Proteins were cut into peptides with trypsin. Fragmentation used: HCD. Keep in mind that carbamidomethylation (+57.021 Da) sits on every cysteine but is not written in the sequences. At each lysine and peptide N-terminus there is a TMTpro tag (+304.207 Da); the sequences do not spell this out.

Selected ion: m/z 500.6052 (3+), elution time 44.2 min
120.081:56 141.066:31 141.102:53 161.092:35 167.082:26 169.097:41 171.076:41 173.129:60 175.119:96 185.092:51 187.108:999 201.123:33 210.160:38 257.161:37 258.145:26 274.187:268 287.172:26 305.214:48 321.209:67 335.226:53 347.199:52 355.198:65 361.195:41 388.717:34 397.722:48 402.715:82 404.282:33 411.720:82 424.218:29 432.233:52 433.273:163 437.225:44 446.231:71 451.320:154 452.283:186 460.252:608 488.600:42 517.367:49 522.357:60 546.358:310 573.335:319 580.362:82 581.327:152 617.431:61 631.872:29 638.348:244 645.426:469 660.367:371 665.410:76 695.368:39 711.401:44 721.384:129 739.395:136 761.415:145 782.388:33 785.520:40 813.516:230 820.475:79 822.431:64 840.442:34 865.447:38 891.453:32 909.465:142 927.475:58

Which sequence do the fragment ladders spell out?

The precursor is at m/z 500.6052, its charge is 3+, and its neutral mass is 1498.794 Da.

y series, C-terminal residue first, counted from water plus a proton (19.018):
y1 175.119: +156.101 = R
y2 274.187: +99.068 = V
y(n) 460.252: +186.065 = a gap, perhaps W, or A + D, or E + G
y(n) 573.335: +113.083 = L/I
y(n) 660.367: +87.032 = S
y(n) 761.415: +101.048 = T
From the last y ion up to MH+: 738.39 = a gap, left open

b ions in order from the N-terminus, measured from a proton (1.007):
b1 452.283: +451.276 = F with the terminal +304.21
b2 581.327: +129.044 = E
b3 638.348: +57.021 = G
b4 739.395: +101.047 = T
b5 840.442: +101.047 = T
b6 927.475: +87.033 = S

That gives FEGTTSL{186.065}VR; these steps do not settle the rest. Any L could be I.

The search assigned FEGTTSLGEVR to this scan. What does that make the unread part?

GE accounts for the 186.065 gap (calc. 186.064).
Total: 1498.795 Da calculated, 1498.794 Da from the precursor.

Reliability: 0.99
Matched peaks:
- y4, 460.252
- y6, 660.367
- y5, 573.335
- y2, 274.187
- b3, 638.348
- b1, 452.283
- b2, 581.327
- y7, 761.415
- b6-H2O, 909.465
- b4, 739.395
- b4-H2O, 721.384
- y1, 175.119
- b5-H2O, 822.431
- internal-SL-CO, 173.129
- b6, 927.475
- imm(F), 120.081
- tag ion, 305.214
- a4, 711.401
- y2-NH3, 257.161
- b5, 840.442
- internal-SL, 201.123
- internal-SLG, 258.145
- y5^2, 287.172